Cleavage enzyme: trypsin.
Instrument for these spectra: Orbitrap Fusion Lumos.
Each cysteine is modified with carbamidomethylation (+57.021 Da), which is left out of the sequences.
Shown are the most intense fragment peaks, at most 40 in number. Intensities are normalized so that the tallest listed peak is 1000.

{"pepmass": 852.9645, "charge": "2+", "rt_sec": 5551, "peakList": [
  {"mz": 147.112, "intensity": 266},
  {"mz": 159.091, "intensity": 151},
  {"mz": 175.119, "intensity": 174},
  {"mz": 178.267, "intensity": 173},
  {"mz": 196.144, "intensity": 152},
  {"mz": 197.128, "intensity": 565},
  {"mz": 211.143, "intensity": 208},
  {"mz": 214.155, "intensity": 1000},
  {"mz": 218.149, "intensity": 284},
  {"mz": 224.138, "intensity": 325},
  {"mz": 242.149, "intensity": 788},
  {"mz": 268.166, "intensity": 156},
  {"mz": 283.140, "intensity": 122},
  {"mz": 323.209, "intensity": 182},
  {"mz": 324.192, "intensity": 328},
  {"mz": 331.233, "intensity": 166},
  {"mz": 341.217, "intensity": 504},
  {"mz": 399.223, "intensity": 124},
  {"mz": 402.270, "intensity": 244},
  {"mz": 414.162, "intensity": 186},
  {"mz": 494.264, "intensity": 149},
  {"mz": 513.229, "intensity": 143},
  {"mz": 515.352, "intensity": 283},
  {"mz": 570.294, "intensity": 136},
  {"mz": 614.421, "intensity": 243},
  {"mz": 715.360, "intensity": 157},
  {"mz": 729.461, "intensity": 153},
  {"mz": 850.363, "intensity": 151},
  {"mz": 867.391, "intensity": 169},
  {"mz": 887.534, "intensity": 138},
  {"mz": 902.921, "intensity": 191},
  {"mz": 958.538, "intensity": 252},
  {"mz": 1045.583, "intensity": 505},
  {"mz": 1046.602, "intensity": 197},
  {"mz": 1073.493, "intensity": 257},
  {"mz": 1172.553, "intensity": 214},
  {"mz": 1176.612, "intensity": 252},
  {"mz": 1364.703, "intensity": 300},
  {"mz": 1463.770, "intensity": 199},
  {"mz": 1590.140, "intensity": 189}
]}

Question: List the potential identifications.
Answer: QLVSTMSASADVLALAK, very strong

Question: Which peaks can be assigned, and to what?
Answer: 147.11 is y1 | 214.16 is a2 | 218.15 is y2 | 224.14 is b2-H2O | 242.15 is b2 | 323.21 is b3-H2O | 324.19 is b3-NH3 | 331.23 is y3 | 341.22 is b3 | 399.22 is int. ADVL | 402.27 is y4 | 515.35 is y5 | 614.42 is y6 | 1045.58 is y11 | 1073.49 is b11-H2O | 1172.55 is b12-H2O | 1364.70 is y14 | 1463.77 is y15

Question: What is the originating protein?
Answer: Cytochrome b-c1 complex subunit Rieske, mitochondrial (g.17934, A0A1B6H430, Cuerna arida), residues 72 to 88.

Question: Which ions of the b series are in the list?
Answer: b2 and b3.

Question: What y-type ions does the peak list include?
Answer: y1, y2, y3, y4, y5, y6, y11, y14 and y15.

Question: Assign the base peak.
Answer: The signal at m/z 214.155 is annotated a2: the first 2 residues (QL), charge 1+, minus CO.